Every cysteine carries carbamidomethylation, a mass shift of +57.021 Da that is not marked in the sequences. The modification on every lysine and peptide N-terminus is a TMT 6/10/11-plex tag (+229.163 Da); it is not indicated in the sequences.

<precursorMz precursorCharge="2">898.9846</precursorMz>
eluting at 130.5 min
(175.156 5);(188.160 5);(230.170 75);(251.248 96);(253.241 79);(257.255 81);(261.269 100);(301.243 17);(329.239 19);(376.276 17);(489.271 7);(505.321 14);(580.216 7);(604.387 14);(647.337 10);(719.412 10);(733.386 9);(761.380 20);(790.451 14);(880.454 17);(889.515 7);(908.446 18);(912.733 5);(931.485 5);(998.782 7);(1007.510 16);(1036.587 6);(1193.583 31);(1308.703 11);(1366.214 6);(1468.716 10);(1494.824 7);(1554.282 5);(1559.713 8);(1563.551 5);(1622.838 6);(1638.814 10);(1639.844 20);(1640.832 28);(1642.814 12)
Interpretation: VCGTNFVADVEK (confident)
Molecular formula: C73[13C]8H131N17[15N]2O24S
Calculated mass: 1795.9544 Da
Precursor mass error: +0.1 ppm
Cleavages seen: 10 of 11
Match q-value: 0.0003
Neutral mass: 1795.955 Da
Order not fixed by the main ion series: G3-T4
Peak identities: tag ion 230.170; a1 301.243; b1 329.239; y1 376.276; b2 489.271; y2 505.321; y3 604.387; b4 647.337; y4 719.412; a5 733.386; b5 761.380; y5 790.451; a6 880.454; y6 889.515; b6 908.446; b7 1007.510; y7 1036.587; b9 1193.583; y10 1308.703; y11 1468.716

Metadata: Sample: Mytilus galloprovincialis. Recorded for this sample: run type: fraction series; material: gills; mixed conditions: control, solvent control (acetone) and TDCPP 10 µg/L at 7 and 28 days; extract: high pH reversed-phase peptide fraction; fraction: fraction 4. Digestion was done with trypsin. Analysis was carried out on LTQ Orbitrap Elite.